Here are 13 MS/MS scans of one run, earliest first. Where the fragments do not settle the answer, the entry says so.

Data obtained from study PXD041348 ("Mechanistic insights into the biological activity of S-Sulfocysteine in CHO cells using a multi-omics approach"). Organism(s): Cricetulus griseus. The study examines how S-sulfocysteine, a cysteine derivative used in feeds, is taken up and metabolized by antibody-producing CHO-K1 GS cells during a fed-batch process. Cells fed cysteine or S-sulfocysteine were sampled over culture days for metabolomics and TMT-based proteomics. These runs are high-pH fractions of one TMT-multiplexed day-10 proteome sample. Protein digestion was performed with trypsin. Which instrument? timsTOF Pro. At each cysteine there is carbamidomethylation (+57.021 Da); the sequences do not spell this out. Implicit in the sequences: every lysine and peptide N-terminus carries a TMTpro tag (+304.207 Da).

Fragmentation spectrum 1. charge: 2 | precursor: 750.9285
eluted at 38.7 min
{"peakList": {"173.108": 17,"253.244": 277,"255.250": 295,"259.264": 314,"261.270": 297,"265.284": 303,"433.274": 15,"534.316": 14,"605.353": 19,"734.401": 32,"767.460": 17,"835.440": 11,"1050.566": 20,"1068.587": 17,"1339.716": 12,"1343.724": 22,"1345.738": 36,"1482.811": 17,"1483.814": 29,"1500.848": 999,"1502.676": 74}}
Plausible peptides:
  QTAETQSK (strong, 90%)
PTMs: only the fixed ones
Explained intensity: 40%
Backbone bonds with an ion: 5 of 7
Annotation: [(433.274, "b1"), (534.316, "b2"), (605.353, "b3"), (734.401, "b4"), (767.460, "y4"), (835.440, "b5"), (1050.566, "y7-H2O"), (1068.587, "y7"), (1500.848, "p")]

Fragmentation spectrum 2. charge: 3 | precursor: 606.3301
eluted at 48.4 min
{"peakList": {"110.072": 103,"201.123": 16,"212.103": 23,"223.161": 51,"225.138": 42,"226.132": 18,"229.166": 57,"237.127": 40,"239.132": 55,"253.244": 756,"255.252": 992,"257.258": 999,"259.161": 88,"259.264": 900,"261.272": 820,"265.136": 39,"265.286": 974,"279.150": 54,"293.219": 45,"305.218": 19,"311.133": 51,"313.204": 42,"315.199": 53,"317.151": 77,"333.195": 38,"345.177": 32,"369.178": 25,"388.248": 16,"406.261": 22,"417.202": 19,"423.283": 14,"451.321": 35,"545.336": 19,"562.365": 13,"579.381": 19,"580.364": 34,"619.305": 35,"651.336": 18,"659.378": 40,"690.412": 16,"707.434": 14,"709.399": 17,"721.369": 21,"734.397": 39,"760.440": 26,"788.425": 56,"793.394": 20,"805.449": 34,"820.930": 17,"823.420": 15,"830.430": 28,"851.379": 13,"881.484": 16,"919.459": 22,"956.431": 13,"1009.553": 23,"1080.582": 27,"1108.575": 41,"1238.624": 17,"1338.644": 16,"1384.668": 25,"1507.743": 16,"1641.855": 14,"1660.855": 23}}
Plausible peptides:
  TRNEMTAEEK (strong, 90%)
PTMs: only the fixed ones
Explained intensity: 6%
Backbone bonds with an ion: 7 of 9
Annotation: [(406.261, "b1"), (451.321, "y1"), (545.336, "b2-NH3"), (562.365, "b2"), (580.364, "y2"), (619.305, "b8++"), (659.378, "b3-NH3"), (709.399, "y3"), (788.425, "b4-NH3"), (805.449, "b4"), (881.484, "y5"), (919.459, "b5-NH3"), (1080.582, "a7"), (1108.575, "b7")]

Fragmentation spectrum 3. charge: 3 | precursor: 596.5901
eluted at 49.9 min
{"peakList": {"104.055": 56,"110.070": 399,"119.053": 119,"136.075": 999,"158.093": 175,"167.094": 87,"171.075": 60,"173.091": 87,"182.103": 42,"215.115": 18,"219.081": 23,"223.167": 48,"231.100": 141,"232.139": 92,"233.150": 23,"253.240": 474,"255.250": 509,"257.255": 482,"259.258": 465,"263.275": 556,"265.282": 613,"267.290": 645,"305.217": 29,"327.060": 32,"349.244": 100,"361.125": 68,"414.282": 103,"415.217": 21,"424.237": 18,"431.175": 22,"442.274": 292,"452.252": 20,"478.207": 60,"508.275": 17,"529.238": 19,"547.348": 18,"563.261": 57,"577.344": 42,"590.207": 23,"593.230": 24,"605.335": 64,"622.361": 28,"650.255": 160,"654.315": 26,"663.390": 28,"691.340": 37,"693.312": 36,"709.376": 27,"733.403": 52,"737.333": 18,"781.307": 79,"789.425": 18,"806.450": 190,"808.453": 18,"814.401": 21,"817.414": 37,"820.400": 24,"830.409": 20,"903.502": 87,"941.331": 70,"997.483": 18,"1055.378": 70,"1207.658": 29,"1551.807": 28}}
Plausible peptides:
  HYQNCMGDMDGR (very strong, 99%)
PTMs: only the fixed ones
Explained intensity: 34%
Backbone bonds with an ion: 9 of 11
Annotation: [(104.055, "immonium M"), (110.070, "immonium H"), (136.075, "immonium Y"), (158.093, "y1-NH3"), (215.115, "y2-NH3"), (232.139, "y2"), (305.217, "whole tag"), (414.282, "a1"), (415.217, "b4-H2O++"), (442.274, "b1"), (478.207, "y4"), (577.344, "a2"), (593.230, "y5"), (605.335, "b2"), (650.255, "y6"), (733.403, "b3"), (781.307, "y7"), (830.409, "b4-NH3"), (941.331, "y8"), (1055.378, "y9")]

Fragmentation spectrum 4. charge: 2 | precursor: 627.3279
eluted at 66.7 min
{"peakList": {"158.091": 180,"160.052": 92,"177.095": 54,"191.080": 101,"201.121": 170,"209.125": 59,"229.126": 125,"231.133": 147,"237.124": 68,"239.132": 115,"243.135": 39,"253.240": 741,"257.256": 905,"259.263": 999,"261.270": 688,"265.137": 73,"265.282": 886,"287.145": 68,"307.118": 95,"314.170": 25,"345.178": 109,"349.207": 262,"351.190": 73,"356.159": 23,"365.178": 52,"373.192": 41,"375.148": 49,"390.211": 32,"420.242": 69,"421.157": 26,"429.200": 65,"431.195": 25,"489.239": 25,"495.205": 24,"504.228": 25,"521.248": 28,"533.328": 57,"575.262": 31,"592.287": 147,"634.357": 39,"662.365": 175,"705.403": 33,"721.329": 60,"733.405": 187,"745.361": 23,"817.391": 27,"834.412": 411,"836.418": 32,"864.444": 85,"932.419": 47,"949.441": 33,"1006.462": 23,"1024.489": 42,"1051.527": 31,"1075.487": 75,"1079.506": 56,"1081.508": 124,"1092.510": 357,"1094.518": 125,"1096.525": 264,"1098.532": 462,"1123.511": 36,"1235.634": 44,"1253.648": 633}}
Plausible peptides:
  DLEAMSQR (strong, 90%)
PTMs: only the fixed ones
Explained intensity: 21%
Backbone bonds with an ion: 5 of 7
Annotation: [(158.091, "y1-NH3"), (390.211, "y3"), (420.242, "b1"), (504.228, "y4-NH3"), (521.248, "y4"), (533.328, "b2"), (575.262, "y5-NH3"), (592.287, "y5"), (662.365, "b3"), (721.329, "y6"), (733.405, "b4"), (817.391, "y7-NH3"), (834.412, "y7"), (864.444, "b5"), (1253.648, "p")]

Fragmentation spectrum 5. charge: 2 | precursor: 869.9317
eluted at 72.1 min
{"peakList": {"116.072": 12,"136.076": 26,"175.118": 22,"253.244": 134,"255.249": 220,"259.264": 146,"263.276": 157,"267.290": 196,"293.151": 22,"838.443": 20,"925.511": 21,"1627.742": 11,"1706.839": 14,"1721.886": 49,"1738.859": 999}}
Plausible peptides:
  TDYQLYASGSSSR (weak, 60%)
Annotation: [(136.076, "immonium Y"), (175.118, "y1"), (925.511, "b5"), (1738.859, "p")]

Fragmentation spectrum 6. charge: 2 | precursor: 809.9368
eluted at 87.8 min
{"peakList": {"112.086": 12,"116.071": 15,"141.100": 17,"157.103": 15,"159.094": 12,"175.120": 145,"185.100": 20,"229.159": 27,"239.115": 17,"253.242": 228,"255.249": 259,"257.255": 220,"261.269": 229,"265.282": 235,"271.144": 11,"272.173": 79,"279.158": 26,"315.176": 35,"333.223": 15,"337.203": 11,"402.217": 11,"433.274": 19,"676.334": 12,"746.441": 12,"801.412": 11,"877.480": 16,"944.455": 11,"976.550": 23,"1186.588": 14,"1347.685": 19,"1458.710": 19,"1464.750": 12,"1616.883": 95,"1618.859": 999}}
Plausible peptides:
  QLEAMVQQDPR (strong, 90%)
PTMs: only the fixed ones
Explained intensity: 47%
Backbone bonds with an ion: 7 of 10
From protein: Trafficking protein particle complex subunit 12 (Trappc12, G3I3C3)
Residues: 738-748
Annotation: [(112.086, "immonium R-NH3"), (175.120, "y1"), (272.173, "y2"), (433.274, "b1"), (746.441, "b4"), (801.412, "p-NH3++"), (877.480, "b5"), (944.455, "y8"), (976.550, "b6"), (1186.588, "y10"), (1347.685, "b9"), (1618.859, "p")]

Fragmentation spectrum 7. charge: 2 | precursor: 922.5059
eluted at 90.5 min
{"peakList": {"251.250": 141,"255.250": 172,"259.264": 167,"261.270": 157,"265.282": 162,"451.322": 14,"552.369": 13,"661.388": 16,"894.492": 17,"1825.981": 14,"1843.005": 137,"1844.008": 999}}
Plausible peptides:
  QLDECASAITK (strong, 90%)
PTMs: only the fixed ones
Explained intensity: 52%
Backbone bonds with an ion: 3 of 10
Annotation: [(451.322, "y1"), (552.369, "y2"), (661.388, "b3"), (1844.008, "p")]

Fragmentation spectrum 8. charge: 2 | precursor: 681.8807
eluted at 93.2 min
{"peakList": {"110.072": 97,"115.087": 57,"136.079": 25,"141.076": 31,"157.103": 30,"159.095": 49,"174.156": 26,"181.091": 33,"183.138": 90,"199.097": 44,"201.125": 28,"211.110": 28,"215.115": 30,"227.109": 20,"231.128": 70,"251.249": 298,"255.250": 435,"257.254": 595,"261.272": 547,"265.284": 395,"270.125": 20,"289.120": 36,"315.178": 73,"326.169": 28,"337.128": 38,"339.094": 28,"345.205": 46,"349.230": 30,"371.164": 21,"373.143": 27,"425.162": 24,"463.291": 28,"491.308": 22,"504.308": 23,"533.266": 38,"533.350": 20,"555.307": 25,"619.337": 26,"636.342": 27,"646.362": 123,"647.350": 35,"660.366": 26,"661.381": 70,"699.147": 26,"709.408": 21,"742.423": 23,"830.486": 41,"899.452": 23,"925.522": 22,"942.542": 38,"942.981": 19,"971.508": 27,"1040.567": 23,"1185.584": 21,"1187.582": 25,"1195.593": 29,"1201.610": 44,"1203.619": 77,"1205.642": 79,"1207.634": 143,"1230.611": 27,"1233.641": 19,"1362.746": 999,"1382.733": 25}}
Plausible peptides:
  SPLDLATEGR (strong, 90%)
PTMs: only the fixed ones
Explained intensity: 23%
Backbone bonds with an ion: 3 of 9
Annotation: [(215.115, "y2-NH3"), (533.266, "y5"), (646.362, "y6"), (830.486, "b5"), (971.508, "y9"), (1362.746, "p")]

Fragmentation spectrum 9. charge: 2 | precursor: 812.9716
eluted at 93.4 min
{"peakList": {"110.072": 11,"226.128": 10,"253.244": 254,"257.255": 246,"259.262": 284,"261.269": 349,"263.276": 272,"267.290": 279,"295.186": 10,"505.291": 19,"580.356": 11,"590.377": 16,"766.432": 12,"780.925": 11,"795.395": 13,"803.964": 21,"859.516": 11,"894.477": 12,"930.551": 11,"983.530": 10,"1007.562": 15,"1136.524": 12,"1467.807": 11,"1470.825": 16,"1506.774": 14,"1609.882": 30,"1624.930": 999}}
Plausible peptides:
  AELLQADEK (strong, 90%)
PTMs: only the fixed ones
Explained intensity: 38%
Backbone bonds with an ion: 6 of 8
From protein: Equilibrative nucleoside transporter 2 (Slc29a2, G3I2H4)
Residues: 238-246
Annotation: [(505.291, "b2"), (580.356, "y2"), (590.377, "a3"), (803.964, "p-H2O++"), (859.516, "b5"), (894.477, "y5"), (930.551, "b6"), (1007.562, "y6"), (1624.930, "p")]

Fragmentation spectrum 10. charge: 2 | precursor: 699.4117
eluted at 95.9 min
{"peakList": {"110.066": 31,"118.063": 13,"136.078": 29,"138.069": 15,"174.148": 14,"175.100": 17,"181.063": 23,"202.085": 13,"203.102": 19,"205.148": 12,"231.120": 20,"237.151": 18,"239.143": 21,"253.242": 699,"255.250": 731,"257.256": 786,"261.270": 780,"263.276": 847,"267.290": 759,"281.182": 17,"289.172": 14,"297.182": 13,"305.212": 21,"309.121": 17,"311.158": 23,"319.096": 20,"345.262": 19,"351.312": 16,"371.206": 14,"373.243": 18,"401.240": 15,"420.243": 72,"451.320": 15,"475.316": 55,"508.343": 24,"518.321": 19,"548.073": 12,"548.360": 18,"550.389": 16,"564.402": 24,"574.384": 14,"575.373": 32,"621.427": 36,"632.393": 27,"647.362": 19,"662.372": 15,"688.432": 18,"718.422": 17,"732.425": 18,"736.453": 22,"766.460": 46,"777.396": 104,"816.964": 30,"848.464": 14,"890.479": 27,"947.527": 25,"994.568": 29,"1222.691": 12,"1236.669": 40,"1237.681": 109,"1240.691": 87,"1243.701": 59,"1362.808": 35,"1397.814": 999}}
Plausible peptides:
  DLEDLGK (strong, 90%)
PTMs: only the fixed ones
Explained intensity: 19%
Backbone bonds with an ion: 5 of 6
Annotation: [(420.243, "b1"), (451.320, "y1"), (508.343, "y2"), (621.427, "y3"), (662.372, "b3"), (736.453, "y4"), (777.396, "b4"), (848.464, "y5-NH3"), (890.479, "b5"), (1397.814, "p")]

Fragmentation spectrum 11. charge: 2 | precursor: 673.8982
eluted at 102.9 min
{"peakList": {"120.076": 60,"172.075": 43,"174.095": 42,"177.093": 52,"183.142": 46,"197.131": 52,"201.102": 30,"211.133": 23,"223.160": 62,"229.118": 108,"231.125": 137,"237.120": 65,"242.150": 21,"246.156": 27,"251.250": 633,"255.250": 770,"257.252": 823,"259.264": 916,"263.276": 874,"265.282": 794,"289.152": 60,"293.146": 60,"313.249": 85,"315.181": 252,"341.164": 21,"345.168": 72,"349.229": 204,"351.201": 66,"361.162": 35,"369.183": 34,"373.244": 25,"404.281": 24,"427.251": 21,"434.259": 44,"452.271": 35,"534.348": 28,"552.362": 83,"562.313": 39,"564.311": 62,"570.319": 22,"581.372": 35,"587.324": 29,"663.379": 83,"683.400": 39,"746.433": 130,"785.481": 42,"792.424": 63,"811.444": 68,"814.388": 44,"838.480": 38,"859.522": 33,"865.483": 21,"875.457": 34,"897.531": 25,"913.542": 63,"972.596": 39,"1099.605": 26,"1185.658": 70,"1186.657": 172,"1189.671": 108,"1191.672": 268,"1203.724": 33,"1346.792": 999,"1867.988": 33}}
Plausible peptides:
  EQLALLEAR (strong, 90%)
PTMs: only the fixed ones
Explained intensity: 15%
Backbone bonds with an ion: 6 of 8
From protein: Coiled-coil and C2 domain-containing protein 1B (Cc2d1b, G3GVZ4)
Residues: 528-536
Annotation: [(246.156, "y2"), (434.259, "b1"), (562.313, "b2"), (746.433, "b4"), (785.481, "y7"), (859.522, "b5"), (913.542, "y8"), (972.596, "b6"), (1346.792, "p")]

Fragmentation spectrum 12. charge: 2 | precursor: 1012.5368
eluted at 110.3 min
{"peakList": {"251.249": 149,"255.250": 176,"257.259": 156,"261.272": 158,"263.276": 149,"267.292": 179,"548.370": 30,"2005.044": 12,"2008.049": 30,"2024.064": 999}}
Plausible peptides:
  YYDQICSIEPK (weak, 60%)
Annotation: [(548.370, "y2"), (2024.064, "p")]

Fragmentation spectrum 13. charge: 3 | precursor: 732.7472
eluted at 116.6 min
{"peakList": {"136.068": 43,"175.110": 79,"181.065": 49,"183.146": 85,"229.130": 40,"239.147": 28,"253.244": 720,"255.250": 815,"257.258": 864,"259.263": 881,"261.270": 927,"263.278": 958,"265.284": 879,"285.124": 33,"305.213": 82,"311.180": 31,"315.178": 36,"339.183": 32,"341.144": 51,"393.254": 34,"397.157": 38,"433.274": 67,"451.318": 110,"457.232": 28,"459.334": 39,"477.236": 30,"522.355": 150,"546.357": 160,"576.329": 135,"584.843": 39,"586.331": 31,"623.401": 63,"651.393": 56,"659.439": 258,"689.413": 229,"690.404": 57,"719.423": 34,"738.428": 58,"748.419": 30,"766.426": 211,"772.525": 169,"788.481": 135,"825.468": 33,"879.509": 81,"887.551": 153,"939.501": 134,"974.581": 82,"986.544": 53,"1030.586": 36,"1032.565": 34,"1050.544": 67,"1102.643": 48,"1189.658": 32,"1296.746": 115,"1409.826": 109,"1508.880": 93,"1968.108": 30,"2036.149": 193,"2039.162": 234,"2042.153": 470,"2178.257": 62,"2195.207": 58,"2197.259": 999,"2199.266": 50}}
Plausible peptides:
  QLLLDSQSQLDEAK (strong, 90%)
PTMs: only the fixed ones
Explained intensity: 14%
Backbone bonds with an ion: 12 of 13
Annotation: [(305.213, "whole tag"), (433.274, "b1"), (451.318, "y1"), (522.355, "y2"), (546.357, "b2"), (651.393, "y3"), (659.439, "b3"), (748.419, "y4-H2O"), (766.426, "y4"), (772.525, "b4"), (879.509, "y5"), (887.551, "b5"), (974.581, "b6"), (1102.643, "b7")]
Likely also present: GVDIVM[Oxidation]DPLGGSDTAK, charge 3, m/z 733.73; its peaks: b3 576.329, y3 623.401, b4 689.413, y4 738.428, b5 788.481, y5 825.468, y7 939.501, b7 1050.544